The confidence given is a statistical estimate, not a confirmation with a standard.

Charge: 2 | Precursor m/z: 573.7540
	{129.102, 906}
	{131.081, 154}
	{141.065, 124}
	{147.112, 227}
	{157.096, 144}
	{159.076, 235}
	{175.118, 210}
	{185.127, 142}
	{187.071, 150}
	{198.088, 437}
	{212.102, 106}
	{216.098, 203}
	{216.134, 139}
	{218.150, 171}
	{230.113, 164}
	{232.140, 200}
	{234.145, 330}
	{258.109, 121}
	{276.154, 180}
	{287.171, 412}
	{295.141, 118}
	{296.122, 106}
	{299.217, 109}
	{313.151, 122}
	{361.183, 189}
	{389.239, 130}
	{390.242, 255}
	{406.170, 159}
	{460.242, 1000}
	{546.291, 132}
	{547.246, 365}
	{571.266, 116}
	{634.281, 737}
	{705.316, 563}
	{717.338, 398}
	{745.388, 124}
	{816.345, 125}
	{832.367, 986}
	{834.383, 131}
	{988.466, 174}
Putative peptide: (pyro)-QTTQASGEEGR (prob. 0.99)
Mods: cyclisation to pyroglutamate on the N-terminus
Molecular formula: C44H71N15O21
Theoretical neutral mass: 1145.4949 Da
Precursor error: -1.3 ppm
Intensity explained: 29%
Cleavages seen: 6 of 10
Neutral mass: 1145.493 Da
Residues the ladder does not order: Q1-Q4, G7-E8
Annotation:
175.12 → y1 +R
232.14 → y2 +G
361.18 → y3 +E
547.25 → y5 +GE
634.28 → y6 +S
705.32 → y7 +A
816.35 → y8-NH3
296.12 → b3-H2O
198.09 → int. ASG-H2O
216.10 → int. ASG

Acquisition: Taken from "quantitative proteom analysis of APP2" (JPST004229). Sample source (organism): Arabidopsis thaliana. enzyme=trypsin. Instrument: Orbitrap Exploris 480 (fragmentation by HCD).